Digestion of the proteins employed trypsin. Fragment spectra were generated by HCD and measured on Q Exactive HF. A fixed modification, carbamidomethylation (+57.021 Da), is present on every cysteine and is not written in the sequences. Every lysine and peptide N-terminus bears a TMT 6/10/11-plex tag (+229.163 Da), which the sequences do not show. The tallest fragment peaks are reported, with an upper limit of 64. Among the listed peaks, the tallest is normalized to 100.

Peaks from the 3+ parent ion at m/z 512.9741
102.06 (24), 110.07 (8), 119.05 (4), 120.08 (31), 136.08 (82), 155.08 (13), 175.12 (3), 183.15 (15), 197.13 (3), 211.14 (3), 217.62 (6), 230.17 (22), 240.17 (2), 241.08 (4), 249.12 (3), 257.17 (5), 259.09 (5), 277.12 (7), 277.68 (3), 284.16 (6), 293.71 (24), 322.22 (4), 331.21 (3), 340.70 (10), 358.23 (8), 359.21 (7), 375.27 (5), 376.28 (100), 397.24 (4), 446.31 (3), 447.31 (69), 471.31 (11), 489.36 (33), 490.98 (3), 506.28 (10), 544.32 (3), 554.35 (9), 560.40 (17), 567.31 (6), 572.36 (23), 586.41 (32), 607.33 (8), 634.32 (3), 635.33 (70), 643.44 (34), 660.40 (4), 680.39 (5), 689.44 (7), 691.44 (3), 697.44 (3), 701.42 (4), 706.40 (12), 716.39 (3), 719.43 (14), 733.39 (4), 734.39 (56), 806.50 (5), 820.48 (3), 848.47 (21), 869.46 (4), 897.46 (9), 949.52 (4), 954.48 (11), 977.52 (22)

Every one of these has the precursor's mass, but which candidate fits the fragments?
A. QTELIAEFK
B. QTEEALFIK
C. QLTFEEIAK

Candidate C: QLTFEEIAK. Count of matched b and y ions: 2 for A, 3 for B and 10 for C.

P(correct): 99%
Identified fragments: immonium E 102.06, immonium F 120.08, intact tag 230.17, b1 358.23, y1 376.28, y2 447.31, b2 471.31, b3-H2O 554.35, y3 560.40, b3 572.36, y4 689.44, a4 691.44, b4-H2O 701.42, b4 719.43, a5 820.48, b5 848.47, a6 949.52, b6 977.52
Apparently also in the isolation window: EFEVYGPIK (3+, m/z 513.97): y2 489.36, b2 506.28, y3 586.41, b3 635.33, y4 643.44, b4 734.39, y5 806.50, b5 897.46, b6 954.48